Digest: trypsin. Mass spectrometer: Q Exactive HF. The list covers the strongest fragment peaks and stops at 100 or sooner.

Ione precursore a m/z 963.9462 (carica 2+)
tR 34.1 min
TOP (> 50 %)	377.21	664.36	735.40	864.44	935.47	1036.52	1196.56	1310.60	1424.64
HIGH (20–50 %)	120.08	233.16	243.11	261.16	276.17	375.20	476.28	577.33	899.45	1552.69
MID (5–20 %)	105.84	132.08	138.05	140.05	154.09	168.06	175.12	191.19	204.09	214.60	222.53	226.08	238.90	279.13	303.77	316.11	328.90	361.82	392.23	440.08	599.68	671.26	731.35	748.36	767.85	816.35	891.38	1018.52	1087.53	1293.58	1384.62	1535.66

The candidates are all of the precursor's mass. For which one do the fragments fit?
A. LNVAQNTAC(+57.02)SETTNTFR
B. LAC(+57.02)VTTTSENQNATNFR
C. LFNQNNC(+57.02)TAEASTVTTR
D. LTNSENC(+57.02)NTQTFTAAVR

Chosen: C (LFNQNNC(+57.02)TAEASTVTTR). Totals of matched b and y ions: 1 for A, 1 for B, 18 for C and 1 for D.

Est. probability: 99%
Fragment matches:
175.12	y1
276.17	y2
377.21	y3
476.28	y4
577.33	y5
664.36	y6
735.40	y7
864.44	y8
935.47	y9
1036.52	y10
1196.56	y11
1310.60	y12
1424.64	y13
1552.69	y14
261.16	b2
375.20	b3
731.35	b6
891.38	b7
1018.52	y10-H2O
1293.58	y12-NH3
1535.66	y14-NH3
767.85	y14-H2O²⁺
233.16	a2
243.11	internal-NQ
120.08	imm. F